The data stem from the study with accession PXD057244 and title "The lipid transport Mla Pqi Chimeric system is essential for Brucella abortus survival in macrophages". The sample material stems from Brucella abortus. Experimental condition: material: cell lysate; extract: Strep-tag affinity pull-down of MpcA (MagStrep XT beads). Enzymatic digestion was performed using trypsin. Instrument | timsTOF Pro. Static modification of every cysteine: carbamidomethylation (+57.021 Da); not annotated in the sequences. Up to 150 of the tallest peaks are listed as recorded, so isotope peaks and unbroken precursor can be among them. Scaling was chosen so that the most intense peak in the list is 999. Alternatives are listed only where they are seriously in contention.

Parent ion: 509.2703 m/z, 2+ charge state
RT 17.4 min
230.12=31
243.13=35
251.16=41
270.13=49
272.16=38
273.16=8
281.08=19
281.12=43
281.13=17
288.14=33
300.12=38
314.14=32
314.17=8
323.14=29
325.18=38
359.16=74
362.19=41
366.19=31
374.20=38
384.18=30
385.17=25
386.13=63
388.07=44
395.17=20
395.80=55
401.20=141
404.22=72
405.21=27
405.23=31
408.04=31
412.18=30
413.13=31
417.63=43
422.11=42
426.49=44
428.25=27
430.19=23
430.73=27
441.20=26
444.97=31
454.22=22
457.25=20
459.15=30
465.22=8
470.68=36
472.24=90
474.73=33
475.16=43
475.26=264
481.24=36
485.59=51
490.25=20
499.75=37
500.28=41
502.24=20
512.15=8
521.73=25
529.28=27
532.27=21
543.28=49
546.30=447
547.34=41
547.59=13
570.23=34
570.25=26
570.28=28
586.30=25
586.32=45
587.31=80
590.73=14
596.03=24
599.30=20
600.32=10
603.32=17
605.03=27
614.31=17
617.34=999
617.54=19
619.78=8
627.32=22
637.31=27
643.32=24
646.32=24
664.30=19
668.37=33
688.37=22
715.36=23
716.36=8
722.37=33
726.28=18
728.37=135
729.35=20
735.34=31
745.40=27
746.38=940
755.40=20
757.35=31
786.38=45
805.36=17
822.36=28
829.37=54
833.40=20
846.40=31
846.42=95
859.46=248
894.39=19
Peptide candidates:
1) SAIEAAASAAR 99%
PTMs: none | Theoretical neutral mass: 1016.5251 Da | Precursor mass error: +1.0 ppm | Explained intensity: 58% | From protein: Efflux pump membrane transporter (BruAb1_0318, Q57F66) | Neutral mass: 1016.526 Da | Residues whose order the peaks leave open: S1-A2, S8-R11
Interpreted peaks: {"243.13": "internal IE", "272.16": "b3", "314.17": "internal AIE", "401.20": "b4", "404.22": "y4", "454.22": "b5-18", "457.25": "y5-18", "472.24": "b5", "475.26": "y5", "529.28": "y6-17", "543.28": "b6", "546.30": "y6", "586.32": "a7", "600.32": "y7-17", "614.31": "b7", "617.34": "y7", "728.37": "y8-18", "729.35": "y8-17", "746.38": "y8", "859.46": "y9"}